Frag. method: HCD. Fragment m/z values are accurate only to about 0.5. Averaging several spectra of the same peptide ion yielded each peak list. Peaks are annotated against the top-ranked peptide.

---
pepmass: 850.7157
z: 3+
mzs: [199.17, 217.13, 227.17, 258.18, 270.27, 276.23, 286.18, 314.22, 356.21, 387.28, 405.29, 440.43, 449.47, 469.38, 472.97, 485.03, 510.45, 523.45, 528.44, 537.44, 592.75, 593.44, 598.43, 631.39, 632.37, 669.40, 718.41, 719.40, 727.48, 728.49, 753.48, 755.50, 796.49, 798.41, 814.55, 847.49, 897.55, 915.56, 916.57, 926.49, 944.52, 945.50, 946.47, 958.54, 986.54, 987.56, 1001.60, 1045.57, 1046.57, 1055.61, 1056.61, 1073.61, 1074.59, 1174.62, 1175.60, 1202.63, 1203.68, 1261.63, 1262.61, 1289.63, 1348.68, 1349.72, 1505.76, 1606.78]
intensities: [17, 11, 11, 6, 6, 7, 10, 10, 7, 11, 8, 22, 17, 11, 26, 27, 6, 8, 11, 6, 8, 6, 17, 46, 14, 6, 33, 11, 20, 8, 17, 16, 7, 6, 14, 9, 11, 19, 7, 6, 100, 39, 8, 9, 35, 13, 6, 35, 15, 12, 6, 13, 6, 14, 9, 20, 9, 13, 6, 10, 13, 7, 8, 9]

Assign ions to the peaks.
276.23 is y2, 405.29 is y3, 631.39 is y5, 718.41 is y6, 847.49 is y7, 944.52 is y8, 472.97 is y8(2+), 1045.57 is y9, 523.45 is y9(2+), 1174.62 is y10, 1261.63 is y11, 1348.68 is y12, 270.27 is b2, 469.38 is b5, 598.43 is b6, 727.48 is b7, 814.55 is b8, 915.56 is b9, 986.54 is b10, 537.44 is b11(2+), 1289.63 is b13, 1505.76 is b15, 753.48 is b15(2+), 1606.78 is b16, 258.18 is y2-H2O, 387.28 is y3-H2O, 926.49 is y8-H2O, 796.49 is b8-H2O, 897.55 is b9-H2O, 1055.61 is b11-H2O, 958.54 is a10, 1073.61 is b11 or b21(2+), 1202.63 is b12 or b23(2+), 632.37 is y5 iso1, 719.40 is y6 iso1, 728.49 is b7 iso1, 916.57 is b9 iso1, 945.50 is y8 iso1, 987.56 is b10 iso1, 1046.57 is y9 iso1, 1175.60 is y10 iso1, 1262.61 is y11 iso1, 1349.72 is y12 iso1

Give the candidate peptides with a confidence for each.
RIAGAEESTASESSETPESPEEEK
Confidence in the match: high

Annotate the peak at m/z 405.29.
The peak at m/z 405.29 comes from y3, that is, the last 3 residues (EEK), charge 1+.

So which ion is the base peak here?
The peak at m/z 944.52 is assigned to y8, which represents the last 8 residues (PESPEEEK), charge 1+.

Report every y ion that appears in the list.
y2, y3, y5, y6, y7, y8, y9, y10, y11 and y12.

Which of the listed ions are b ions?
b2, b5, b6, b7, b8, b9, b10, b11, b13, b15 and b16.